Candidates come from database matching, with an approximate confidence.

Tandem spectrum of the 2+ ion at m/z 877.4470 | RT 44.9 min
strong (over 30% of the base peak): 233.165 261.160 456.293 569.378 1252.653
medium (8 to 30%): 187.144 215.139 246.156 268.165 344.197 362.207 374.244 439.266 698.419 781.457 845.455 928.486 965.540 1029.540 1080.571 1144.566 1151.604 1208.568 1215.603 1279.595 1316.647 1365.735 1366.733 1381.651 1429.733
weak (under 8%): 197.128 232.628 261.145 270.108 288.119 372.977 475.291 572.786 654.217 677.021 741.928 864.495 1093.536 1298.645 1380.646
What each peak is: y(2) +AR = 246.16; y(4) +PL = 456.29; y(5) +L = 569.38; y(6) +E = 698.42; y(7) +M(ox) = 845.46; y(9) +TM(ox) = 1093.54; y(10) +D = 1208.57; y(11) +A = 1279.60; y(12) +T = 1380.65; b(2) +IF = 261.16; b(3) +L = 374.24; b(4) +T = 475.29; y(4)-NH3 = 439.27; y(7)-CH4SO = 781.46; y(8)-CH4SO = 928.49; y(9)-CH4SO = 1029.54; y(10)-CH4SO = 1144.57; y(11)-CH4SO = 1215.60; y(12)-CH4SO = 1316.65; y(13)-CH4SO = 1429.73; a(2) = 233.17; internal-LT-CO = 187.14; internal-LT-H2O = 197.13; internal-LT = 215.14; internal-TAD-H2O = 270.11; internal-TAD = 288.12; internal-FLT-H2O = 344.20; internal-FLT = 362.21; y(12) isotope = 1381.65
Suggested sequence: IFLTADTM(ox)M(ox)ELPLAR
ID confidence: 99%
Molecular formula: C77H128N18O24S2
Calculated monoisotopic mass: 1752.8790 Da
Intensity explained: 76%
Cleavages seen: 10 of 14
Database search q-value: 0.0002
Protein match: Light-independent protochlorophyllide reductase subunit N (bchN, Q9F716)
Residues: 282-296
Taxon: Chlorobaculum tepidum
Precursor neutral mass: 1752.879 Da

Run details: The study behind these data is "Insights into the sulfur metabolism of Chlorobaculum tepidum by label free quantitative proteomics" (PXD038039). This one is from Chlorobaculum tepidum TLS. Protein cleavage by trypsin. These are HCD spectra.